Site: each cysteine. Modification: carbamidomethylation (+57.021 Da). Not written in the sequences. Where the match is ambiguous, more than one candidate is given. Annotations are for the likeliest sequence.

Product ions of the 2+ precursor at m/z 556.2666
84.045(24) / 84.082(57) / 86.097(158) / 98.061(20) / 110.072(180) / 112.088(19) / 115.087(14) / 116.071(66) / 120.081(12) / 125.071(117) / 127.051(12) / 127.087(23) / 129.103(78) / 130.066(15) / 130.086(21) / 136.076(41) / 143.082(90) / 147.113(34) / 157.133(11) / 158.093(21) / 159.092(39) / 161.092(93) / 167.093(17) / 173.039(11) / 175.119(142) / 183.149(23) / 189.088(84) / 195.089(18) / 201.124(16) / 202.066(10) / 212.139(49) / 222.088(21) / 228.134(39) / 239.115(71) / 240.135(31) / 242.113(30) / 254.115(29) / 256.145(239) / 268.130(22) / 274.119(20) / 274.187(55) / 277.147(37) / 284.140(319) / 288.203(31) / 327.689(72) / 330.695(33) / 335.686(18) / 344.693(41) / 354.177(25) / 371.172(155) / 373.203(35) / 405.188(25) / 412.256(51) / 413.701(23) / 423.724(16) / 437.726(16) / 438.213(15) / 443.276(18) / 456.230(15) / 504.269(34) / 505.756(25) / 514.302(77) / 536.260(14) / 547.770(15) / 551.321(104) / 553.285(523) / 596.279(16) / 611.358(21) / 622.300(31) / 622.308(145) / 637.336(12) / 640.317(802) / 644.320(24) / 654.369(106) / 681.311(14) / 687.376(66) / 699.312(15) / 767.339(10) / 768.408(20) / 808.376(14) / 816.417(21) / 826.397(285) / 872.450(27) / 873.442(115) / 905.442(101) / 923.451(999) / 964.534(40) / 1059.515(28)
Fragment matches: 175.119 y1, 456.230 y4, 553.285 y5, 277.147 y5^2+, 640.317 y6, 826.397 y7, 413.701 y7^2+, 923.451 y8, 189.088 b2, 158.093 y1-NH3, 536.260 y5-NH3, 622.308 y6-H2O, 405.188 y7-NH3^2+, 905.442 y8-H2O, 268.130 b3-H2O, 161.092 a2, 167.093 int. GH-CO, 195.089 int. GH, 242.113 int. PSG, 256.145 int. PW-CO, 274.119 int. WS, 284.140 int. PW, 371.172 int. PWS, 110.072 imm. H, 112.088 imm. R-NH3, 159.092 imm. W
Leading candidate: STPWSPSGHR - 99%
Chemical formula: C48H70N16O15
Error: -1.8 ppm
Protein match: Beta-galactosidase (lacZ, A0A7H8UJY5)
Taxon: Enterobacter cloacae
Order taken from the database: S1-T2, S7-H9

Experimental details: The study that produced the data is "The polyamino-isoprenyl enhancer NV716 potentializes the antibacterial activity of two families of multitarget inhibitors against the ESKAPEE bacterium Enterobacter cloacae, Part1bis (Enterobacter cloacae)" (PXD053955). Species of origin: Enterobacter cloacae. Sample conditions: strain: ATCC 23355; material: cell lysate; extract: streptavidin enrichment of click-labelled proteins. The proteins were cleaved with trypsin. The mass spectrometer was Q Exactive Plus. Charge deconvolution was applied to those fragments whose charge was readable.